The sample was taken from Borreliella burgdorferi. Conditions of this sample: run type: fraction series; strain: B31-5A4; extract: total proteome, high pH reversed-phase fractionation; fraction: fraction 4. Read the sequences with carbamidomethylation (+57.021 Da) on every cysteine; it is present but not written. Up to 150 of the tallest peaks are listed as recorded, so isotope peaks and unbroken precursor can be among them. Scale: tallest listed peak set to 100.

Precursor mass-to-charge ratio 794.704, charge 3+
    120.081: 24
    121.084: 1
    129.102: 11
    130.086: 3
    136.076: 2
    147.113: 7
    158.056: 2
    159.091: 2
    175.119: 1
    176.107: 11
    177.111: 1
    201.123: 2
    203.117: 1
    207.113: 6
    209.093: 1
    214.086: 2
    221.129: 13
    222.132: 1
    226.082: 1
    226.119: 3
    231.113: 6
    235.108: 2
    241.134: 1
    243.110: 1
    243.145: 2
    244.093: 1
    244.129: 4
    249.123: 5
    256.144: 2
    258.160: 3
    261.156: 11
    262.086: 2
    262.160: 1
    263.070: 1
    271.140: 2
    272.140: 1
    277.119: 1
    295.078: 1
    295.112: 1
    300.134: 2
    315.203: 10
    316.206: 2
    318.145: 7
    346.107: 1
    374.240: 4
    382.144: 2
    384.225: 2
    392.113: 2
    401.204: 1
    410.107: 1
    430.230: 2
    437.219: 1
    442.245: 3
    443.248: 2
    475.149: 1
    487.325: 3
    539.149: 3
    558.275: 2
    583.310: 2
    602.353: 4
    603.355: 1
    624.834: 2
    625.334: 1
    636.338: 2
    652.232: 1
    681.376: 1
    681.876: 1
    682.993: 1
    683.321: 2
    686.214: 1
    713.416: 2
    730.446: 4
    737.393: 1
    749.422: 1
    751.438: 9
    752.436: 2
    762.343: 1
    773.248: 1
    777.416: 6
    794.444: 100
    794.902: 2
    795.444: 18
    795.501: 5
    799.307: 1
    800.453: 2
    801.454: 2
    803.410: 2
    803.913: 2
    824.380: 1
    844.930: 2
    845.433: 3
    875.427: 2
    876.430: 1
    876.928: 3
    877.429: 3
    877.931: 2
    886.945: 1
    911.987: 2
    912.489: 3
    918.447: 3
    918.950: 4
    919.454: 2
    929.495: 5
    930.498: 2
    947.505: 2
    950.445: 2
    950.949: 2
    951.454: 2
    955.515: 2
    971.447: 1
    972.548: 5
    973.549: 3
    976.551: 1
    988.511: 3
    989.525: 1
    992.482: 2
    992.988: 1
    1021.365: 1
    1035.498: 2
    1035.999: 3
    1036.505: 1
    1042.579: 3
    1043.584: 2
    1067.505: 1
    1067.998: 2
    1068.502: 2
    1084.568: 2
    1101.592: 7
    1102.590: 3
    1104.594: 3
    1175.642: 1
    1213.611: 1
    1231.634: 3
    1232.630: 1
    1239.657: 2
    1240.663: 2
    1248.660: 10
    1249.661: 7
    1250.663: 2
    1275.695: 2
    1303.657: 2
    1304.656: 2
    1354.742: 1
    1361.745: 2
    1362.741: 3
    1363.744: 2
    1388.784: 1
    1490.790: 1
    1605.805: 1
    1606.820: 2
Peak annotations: [(147.113, "y1 +K"), (261.156, "y2 +N"), (374.240, "y3 +I"), (487.325, "y4 +L"), (602.353, "y5 +D"), (730.446, "y6 +K"), (972.548, "y8 +NQ"), (1101.592, "y9 +E"), (1248.660, "y10 +F"), (624.834, "y10++"), (1361.745, "y11 +I"), (681.376, "y11++"), (1490.790, "y12 +E"), (1605.805, "y13 +D"), (803.410, "y13++"), (876.928, "y14++ +M[+15.9949]"), (950.445, "y15++ +M[+15.9949]"), (682.993, "y16+++ +F"), (1067.505, "y17++ +S"), (249.123, "b2 +FT"), (1021.365, "b8"), (129.102, "y1-H2O"), (130.086, "y1-NH3"), (243.145, "y2-H2O"), (244.129, "y2-NH3"), (713.416, "y6-NH3"), (955.515, "y8-NH3"), (1084.568, "y9-NH3"), (1231.634, "y10-NH3"), (844.930, "y14-CH4SO++"), (918.447, "y15-CH4SO++"), (1035.498, "y17-CH4SO++"), (231.113, "b2-H2O"), (318.145, "b3-H2O"), (221.129, "a2"), (207.113, "internal SF-CO"), (226.082, "internal EN-H2O"), (235.108, "internal SF"), (243.110, "internal NQ"), (244.093, "internal EN"), (263.070, "internal M[+15.9949]D"), (277.119, "internal FE"), (295.078, "internal M[+15.9949]M[+15.9949]"), (295.112, "internal FM[+15.9949]"), (382.144, "internal SFM[+15.9949]"), (392.113, "internal M[+15.9949]DE"), (410.107, "internal M[+15.9949]M[+15.9949]D"), (539.149, "internal M[+15.9949]M[+15.9949]DE"), (120.081, "imm. F"), (121.084, "imm. F isotope"), (222.132, "a2 isotope"), (262.160, "y2 isotope"), (603.355, "y5 isotope"), (625.334, "y10++ isotope"), (681.876, "y11++ isotope"), (683.321, "y16+++ isotope"), (803.913, "y13++ isotope"), (845.433, "y14-CH4SO++ isotope"), (877.429, "y14++ isotope"), (877.931, "y14++ 2nd isotope"), (918.950, "y15-CH4SO++ isotope"), (919.454, "y15-CH4SO++ 2nd isotope"), (950.949, "y15++ isotope"), (951.454, "y15++ 2nd isotope"), (973.549, "y8 isotope"), (1035.999, "y17-CH4SO++ isotope"), (1036.505, "y17-CH4SO++ 2nd isotope"), (1067.998, "y17++ isotope"), (1068.502, "y17++ 2nd isotope"), (1102.590, "y9 isotope"), (1232.630, "y10-NH3 isotope"), (1249.661, "y10 isotope"), (1250.663, "y10 2nd isotope"), (1362.741, "y11 isotope"), (1363.744, "y11 2nd isotope"), (1606.820, "y13 isotope")]
Top hit: FTSFM[+15.9949]M[+15.9949]DEIFENQKDLINK [very high]
Calculated monoisotopic mass: 2381.0919 Da